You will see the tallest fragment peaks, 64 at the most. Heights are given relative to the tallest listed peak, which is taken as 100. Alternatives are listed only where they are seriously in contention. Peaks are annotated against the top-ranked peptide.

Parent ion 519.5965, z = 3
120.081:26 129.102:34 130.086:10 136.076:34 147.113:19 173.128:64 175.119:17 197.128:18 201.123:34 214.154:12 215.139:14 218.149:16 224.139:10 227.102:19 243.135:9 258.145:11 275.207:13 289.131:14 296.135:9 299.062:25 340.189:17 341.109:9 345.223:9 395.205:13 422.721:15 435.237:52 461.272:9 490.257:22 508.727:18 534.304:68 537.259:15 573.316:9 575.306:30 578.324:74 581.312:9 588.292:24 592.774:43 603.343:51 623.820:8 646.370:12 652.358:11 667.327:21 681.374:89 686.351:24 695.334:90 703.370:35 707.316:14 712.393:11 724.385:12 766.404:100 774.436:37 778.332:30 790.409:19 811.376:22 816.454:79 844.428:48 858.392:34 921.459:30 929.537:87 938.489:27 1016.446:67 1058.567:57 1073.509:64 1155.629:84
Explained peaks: 147.113 y1 +K, 275.207 y2 +K, 435.237 y3 +C[+57.0215], 534.304 y4 +V, 681.374 y5 +F, 844.428 y6 +Y, 422.721 y6^2+, 1073.509 y9 +GGD, 537.259 y9^2+, 129.102 y1-H2O, 130.086 y1-NH3, 592.774 y10-H2O^2+, 224.139 b2-H2O, 695.334 b7-H2O, 858.392 b8-H2O, 214.154 a2, 120.081 imm F, 136.076 imm Y
Suggested sequence: QLIEGGDYFVC[+57.0215]KK - 99%
PTMs: carbamidomethylation on C11 | Elemental formula: C70H109N17O21S | Theoretical neutral mass: 1555.7705 Da | Precursor mass error: -1.8 ppm | Cleavages seen: 7 of 12 | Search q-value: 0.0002 | From protein: Uncharacterized protein (PPAR00522_LOCUS13487, A0A6U0WT60) | Measured neutral mass: 1555.768 Da
Looks chimeric with: SLVTPELLQNKDAK, 3+, precursor 519.29. Ions: 201.123 b2, 218.149 y2, 461.272 y4, 703.370 y6, 816.454 y7, 929.537 y8, 1155.629 y10

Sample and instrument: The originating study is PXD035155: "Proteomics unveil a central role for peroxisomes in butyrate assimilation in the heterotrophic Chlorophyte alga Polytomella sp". The specimen is from Polytomella sp. SAG 198.80. Experimental condition: strain: SAG 198.80; material: cells; medium: HAP medium with acetate (1 gC/L); time: exponential growth phase. Enzyme: trypsin. MS used: Q Exactive HF.